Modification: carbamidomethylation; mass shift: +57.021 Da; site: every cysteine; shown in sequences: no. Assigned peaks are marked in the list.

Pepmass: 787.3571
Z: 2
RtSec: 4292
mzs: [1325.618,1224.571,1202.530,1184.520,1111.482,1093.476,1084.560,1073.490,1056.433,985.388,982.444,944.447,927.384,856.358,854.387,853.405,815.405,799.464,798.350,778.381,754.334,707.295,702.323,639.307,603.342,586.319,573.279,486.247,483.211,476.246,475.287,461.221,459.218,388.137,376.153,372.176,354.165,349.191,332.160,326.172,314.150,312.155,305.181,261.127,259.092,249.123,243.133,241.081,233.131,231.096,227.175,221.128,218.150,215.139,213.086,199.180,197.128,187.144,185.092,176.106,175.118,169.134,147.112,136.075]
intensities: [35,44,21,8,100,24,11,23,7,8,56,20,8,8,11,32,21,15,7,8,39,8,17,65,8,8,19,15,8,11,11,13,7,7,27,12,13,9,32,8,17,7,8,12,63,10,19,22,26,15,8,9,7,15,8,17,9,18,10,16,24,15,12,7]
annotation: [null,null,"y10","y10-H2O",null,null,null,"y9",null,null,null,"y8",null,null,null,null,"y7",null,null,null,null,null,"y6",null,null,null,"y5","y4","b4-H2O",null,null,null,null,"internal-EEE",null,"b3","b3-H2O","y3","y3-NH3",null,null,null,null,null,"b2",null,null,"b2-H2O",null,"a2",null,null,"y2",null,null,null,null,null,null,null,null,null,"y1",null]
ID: EEIEEEIESHMAK
Probability: 99%
Other contenders: nothing close
Modifications: none
Elemental formula: C65H104N16O27S
Share of listed intensity explained: 29%
Another precursor seems to contribute: M[Oxidation]IDIGNNPVQGIASK, 2+, precursor 786.91. Ions: 261.127 b2; 305.181 y3; 376.153 b3; 475.287 y5; 603.342 y6; 799.464 y8

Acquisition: Sample conditions: organism: Cuerna striata; material: spermatostyles (pooled from several males); extract: SDS-PAGE gel slice, in-gel tryptic digest; fraction: gel slice 3. The digest was prepared with trypsin. Spectra were acquired on Orbitrap Fusion Lumos.